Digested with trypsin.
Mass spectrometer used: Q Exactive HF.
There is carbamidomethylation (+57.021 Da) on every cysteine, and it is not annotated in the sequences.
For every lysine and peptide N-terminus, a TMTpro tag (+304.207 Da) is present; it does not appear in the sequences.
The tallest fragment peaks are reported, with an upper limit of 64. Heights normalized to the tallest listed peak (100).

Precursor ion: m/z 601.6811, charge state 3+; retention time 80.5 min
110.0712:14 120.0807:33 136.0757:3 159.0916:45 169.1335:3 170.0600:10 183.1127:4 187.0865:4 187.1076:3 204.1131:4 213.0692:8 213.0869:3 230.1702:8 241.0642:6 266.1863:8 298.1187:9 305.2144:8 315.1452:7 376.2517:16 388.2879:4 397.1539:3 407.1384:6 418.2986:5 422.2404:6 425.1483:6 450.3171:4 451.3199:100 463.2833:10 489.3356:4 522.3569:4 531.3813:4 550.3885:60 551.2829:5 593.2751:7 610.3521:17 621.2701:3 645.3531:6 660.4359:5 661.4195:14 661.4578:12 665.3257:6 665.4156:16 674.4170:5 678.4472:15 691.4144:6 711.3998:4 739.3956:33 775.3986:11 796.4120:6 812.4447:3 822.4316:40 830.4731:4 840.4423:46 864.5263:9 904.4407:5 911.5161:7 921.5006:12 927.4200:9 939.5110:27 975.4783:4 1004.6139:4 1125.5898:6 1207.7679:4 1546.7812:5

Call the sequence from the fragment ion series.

Converting the precursor at m/z 601.6811 (3+) to neutral mass gives 1802.021 Da.

y-ion ladder, read starting at the C-terminus, from H2O plus a proton (19.018):
y1 451.3199: +432.3021 = K(+304.21)
y2 550.3885: +99.0686 = V
y3 678.4472: +128.0587 = Q
y4 864.5263: +186.0791 = W
Remainder from the last y ion to MH+: 938.50 = an unassigned stretch

The b-ion series, read from the N-terminus, with a start of 1.007 (one proton):
b2 463.2833: +462.2760 = possibly A + S, or G + T, after taking off the terminal +304.21
b3 610.3521: +147.0688 = F
b4 739.3956: +129.0435 = E
b5 840.4423: +101.0467 = T
b6 939.5110: +99.0687 = V
b7 1125.5898: +186.0788 = W
Step from the last b ion to MH+ less water: 659.43 = an unassigned stretch

Partial sequence: [462.2760]FETVWQVK.

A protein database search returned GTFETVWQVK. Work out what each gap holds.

462.2760: (+304.21)-GT, 462.276 by calculation
Total: 1802.022 Da calculated, 1802.021 Da from the precursor.

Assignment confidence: 99%
What each peak is: imm F 120.0807, imm W 159.0916, tag ion 305.2144, WQ internal 315.1452, y1 451.3199, b2 463.2833, y2 550.3885, b3 610.3521, y3-H2O 660.4359, y3-NH3 661.4195, y3 678.4472, a4 711.3998, b4 739.3956, a5 812.4447, b5-H2O 822.4316, b5 840.4423, y4 864.5263, a6 911.5161, b6-H2O 921.5006, b6 939.5110, b7 1125.5898